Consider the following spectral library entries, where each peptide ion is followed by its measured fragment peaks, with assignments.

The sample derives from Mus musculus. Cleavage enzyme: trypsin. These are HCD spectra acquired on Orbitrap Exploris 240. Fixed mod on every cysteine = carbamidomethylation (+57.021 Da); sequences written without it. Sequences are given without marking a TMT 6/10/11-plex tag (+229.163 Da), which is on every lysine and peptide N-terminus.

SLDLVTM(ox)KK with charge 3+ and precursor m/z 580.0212
176.157 20
188.157 23
230.166 240 intact tag
260.200 31
273.208 42
289.203 27 a1
301.239 44
317.197 62 b1
376.270 81 y1
395.273 22
395.775 253
402.285 31 a2
408.783 22
430.280 41 b2
437.785 20
444.259 21
459.306 57
473.321 24
508.839 29
517.311 31 a3
544.014 27
545.305 328 b3
552.686 38
558.354 91
558.689 999 precursor-CH4SO+++
565.380 136
575.013 48
622.893 81
630.392 58 a4
649.898 22
658.386 140 b4
658.905 34
679.436 37
680.404 64
687.412 30
716.480 22
722.948 74
729.459 41 a5
733.523 19 y2
749.458 20
749.958 31
750.458 39
757.453 105 b5
758.467 300
758.967 460
763.488 20
774.480 27
790.464 20
790.965 60
816.557 33 y3-CH4SO
830.504 27 a6
858.494 31 b6
917.604 89 y4-CH4SO
941.534 19 b7-CH4SO
971.630 20
972.629 41
975.638 20
1016.669 28 y5-CH4SO
1087.653 19
1287.770 24
1357.802 61
1359.800 74
1363.819 31
1365.815 42
Est. probability: 0.99

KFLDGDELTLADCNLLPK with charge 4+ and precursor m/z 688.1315
110.070 33
120.079 129 immonium F
133.041 106 immonium C(cam)
133.059 41
187.069 26 int. AD
187.141 28 int. LT-CO
193.105 22
197.125 21 int. LT-H2O
200.136 35
215.135 33 int. LT
228.104 69
230.166 199 intact tag
237.164 76 y2++
240.094 23
275.077 64 int. CN
276.061 27 int. DC
300.151 20 int. LAD
376.270 280 y1
424.291 31 b3++
472.319 34
473.322 999 y2
481.801 219 b4++
487.171 51
487.271 38
487.301 32
493.274 21
505.311 93
515.633 35
519.317 28
559.322 21
567.823 307 b6++
574.219 20
586.404 117 y3
618.347 49
618.390 29
631.847 21
632.344 435 b7++
634.238 60
652.354 30
674.885 27
675.390 46
717.396 45
718.411 25
722.039 22
725.411 29
729.905 30
730.402 473 b9-H2O++
738.911 32
739.407 396 b9++
747.318 28
773.943 24
778.451 25
779.457 27
781.949 29
786.945 61 b10-H2O++
787.446 73 b10-H2O++ isotope
795.947 109 b10++
831.465 44 b11++
888.484 40
888.979 161 b12++
907.445 24
923.488 52
962.594 51 b4
1263.677 39 b7
Est. probability: 0.99